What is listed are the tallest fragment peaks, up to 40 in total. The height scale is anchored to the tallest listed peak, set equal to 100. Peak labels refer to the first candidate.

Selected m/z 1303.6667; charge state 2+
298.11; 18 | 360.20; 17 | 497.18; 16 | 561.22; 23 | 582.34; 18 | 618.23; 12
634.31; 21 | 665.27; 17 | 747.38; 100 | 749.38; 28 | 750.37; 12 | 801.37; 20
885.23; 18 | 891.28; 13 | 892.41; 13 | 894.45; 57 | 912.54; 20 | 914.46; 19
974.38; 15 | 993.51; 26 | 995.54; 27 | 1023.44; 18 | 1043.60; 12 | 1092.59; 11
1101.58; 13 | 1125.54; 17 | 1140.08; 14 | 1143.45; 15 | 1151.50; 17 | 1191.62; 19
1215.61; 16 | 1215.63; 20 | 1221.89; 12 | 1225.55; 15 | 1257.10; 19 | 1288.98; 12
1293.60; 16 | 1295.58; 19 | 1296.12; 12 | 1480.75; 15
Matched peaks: 747.38 = y6 | 894.45 = y7 | 993.51 = y8 | 1092.59 = y9 | 801.37 = b8 | 914.46 = b9 | 1215.61 = b12
Assignment: GIEDESVALTLSLEGVVFPYQPSR
How sure: fairly confident
PTMs: none; Theoretical neutral mass: 2605.3275 Da; Precursor error: -3.3 ppm; Explained intensity: 31%; From protein: Hyaluronan and proteoglycan link protein 2 (HAPLN2, Q9GZV7); Location: 133-156; Specificity: one end was not made by the enzyme; Residues the ladder does not order: G1-A8, T10-S12, L13-G15, P19-R24

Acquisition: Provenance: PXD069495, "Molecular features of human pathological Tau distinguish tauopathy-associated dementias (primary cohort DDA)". Organism(s): Homo sapiens. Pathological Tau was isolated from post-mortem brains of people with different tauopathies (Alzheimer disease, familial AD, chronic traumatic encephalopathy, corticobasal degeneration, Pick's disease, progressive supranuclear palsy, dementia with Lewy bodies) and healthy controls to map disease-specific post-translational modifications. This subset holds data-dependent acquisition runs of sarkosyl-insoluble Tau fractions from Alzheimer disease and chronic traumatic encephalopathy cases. Proteins were digested with trypsin. Measurements were performed with timsTOF Pro as the instrument.